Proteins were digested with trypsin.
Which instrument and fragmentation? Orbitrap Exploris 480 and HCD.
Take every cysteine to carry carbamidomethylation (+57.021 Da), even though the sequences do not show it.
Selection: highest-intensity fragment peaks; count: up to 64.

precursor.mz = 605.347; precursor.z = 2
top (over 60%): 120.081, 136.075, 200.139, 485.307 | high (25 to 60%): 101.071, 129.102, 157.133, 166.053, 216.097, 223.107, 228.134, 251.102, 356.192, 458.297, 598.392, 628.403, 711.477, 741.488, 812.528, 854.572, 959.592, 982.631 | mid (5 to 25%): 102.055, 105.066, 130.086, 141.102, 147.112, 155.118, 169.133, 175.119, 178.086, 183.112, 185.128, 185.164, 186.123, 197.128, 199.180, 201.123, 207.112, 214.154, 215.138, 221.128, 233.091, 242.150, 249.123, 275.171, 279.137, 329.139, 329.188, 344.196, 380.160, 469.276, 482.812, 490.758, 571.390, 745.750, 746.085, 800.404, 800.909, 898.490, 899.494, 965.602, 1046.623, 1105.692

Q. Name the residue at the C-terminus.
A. Lysine [K].

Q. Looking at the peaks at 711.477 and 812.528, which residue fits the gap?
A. Gap of 101.051 observed, consistent with residue mass 101.048 for threonine (T).

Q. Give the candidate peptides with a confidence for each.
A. YSFTLLPLGAK
Posterior probability: 0.99
Competing matches: none in contention

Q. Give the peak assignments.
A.
* 120.081 = F immonium
* 129.102 = y1-H2O
* 130.086 = y1-NH3
* 136.075 = Y immonium
* 147.112 = y1
* 200.139 = y2-H2O
* 201.123 = y2-NH3
* 223.107 = a2
* 233.091 = b2-H2O
* 242.150 = LGA internal
* 251.102 = b2
* 275.171 = y3
* 380.160 = b3-H2O
* 485.307 = y5
* 598.392 = y6
* 711.477 = y7
* 812.528 = y8
* 959.592 = y9
* 1046.623 = y10
Probable co-eluting peptide: NIQLIGLPTLK (2+, m/z 605.38): b2 228.134, b3 356.192, y4 458.297, b4 469.276, y6 628.403, y7 741.488, y8 854.572, y9 982.631